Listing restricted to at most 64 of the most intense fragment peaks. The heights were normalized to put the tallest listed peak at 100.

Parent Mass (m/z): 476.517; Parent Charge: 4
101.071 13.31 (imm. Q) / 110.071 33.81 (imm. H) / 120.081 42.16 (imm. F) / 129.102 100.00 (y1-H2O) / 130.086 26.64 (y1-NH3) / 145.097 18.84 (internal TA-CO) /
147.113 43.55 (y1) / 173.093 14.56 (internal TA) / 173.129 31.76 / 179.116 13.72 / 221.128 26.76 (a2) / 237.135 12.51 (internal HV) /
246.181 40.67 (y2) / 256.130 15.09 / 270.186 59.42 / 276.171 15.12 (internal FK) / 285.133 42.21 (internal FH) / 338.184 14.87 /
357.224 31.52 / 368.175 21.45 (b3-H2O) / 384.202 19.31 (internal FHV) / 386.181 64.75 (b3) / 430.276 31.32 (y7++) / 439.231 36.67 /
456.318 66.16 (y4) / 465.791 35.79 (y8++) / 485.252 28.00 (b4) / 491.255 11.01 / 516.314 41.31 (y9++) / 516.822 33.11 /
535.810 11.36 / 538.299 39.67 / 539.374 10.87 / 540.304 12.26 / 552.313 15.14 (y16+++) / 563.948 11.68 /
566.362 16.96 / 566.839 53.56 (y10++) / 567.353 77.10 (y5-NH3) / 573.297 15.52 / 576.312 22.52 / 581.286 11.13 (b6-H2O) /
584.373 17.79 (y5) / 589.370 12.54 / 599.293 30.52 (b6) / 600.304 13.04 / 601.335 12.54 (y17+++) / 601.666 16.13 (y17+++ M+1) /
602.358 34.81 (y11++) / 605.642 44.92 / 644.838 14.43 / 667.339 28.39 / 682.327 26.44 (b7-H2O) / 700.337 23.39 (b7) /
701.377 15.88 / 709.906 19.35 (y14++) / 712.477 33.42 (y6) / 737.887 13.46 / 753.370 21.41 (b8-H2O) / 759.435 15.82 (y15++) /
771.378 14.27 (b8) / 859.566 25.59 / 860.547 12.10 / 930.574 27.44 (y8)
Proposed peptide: TFHVGGTATTAFKQPIVK (secure, 99%)
Mods: none | Monoisotopic mass: 1902.0363 Da | Protein: DNA-directed RNA polymerase subunit beta' (rpoC, B2UQY1) | Location: 936-953 | Measured neutral mass: 1902.039 Da
Probably co-isolated: SLRPLPDKWHGLADKEVTYR/5 at m/z 477.06, with y2 338.184, b3 357.224, y3 439.231, y4 538.299, y5 667.339

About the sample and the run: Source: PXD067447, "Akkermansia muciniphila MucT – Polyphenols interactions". The analysed material came from Akkermansia muciniphila ATCC BAA-835. Sample conditions: strain: MucT (ATCC BAA-835); material: cells; medium: basal medium; treatment: vehicle control; time: 12 h. Protease used: trypsin. The instrument in this experiment was Orbitrap Exploris 480; ions were fragmented by HCD.